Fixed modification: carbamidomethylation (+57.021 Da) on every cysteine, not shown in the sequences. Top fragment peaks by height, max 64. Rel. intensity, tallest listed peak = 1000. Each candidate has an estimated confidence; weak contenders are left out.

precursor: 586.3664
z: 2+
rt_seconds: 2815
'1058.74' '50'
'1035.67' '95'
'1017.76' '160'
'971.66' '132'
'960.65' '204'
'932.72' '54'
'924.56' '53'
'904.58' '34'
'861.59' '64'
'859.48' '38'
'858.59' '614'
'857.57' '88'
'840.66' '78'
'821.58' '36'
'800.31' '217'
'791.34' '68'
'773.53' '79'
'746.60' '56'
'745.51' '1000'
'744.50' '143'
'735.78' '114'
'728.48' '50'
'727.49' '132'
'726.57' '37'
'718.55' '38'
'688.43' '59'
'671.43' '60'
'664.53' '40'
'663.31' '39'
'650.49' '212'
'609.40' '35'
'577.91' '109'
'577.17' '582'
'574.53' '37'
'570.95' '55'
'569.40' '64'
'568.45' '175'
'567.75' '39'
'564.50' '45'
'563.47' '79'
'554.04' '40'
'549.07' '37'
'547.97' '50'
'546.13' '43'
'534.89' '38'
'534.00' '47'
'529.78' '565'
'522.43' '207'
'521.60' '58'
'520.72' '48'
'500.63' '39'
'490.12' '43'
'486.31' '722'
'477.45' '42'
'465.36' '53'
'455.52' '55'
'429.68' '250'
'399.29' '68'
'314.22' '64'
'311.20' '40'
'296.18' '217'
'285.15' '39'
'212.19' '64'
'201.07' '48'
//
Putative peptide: LSIIGR(+10)PNVGK(+8)
Est. probability: 0.99
Also possible: -
Modifications: a heavy SILAC label on R6 and a heavy SILAC label on K11
Calculated monoisotopic mass: 1170.7204 Da
Precursor mass error: -1.8 ppm
Explained intensity: 65%
Bonds covered: 9 of 10
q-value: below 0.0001
From protein: GTPase Der (der, A6QH24)
Species: Staphylococcus aureus
Neutral mass: 1170.718 Da
Stretches of unproven order: P7-N8
Peak labels: y(7) (745.51), y(9)²⁺ (486.31), y(8) (858.59), precursor-H2O²⁺ (577.17), y(10)²⁺ (529.78), b(3)-H2O (296.18), b(6) (650.49), y(5) (522.43), b(9) (960.65), b(10) (1017.76), y(9) (971.66), y(7)-H2O (727.49), a(4) (399.29), b(3) (314.22), y(2) (212.19), b(8) (861.59), y(6)-NH3 (671.43), y(6) (688.43), y(7) iso1 (746.60), y(10) (1058.74), y(3) (311.20), y(8) iso1 (859.48)

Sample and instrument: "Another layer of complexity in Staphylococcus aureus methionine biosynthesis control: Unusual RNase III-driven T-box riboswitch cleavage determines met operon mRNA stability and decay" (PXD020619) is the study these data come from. The sample comes from Staphylococcus aureus subsp. aureus str. Newman. Peptides were produced with trypsin as the protease. Fragmented using CID. Fragments were measured at unit resolution, so match them within 0.5 m/z.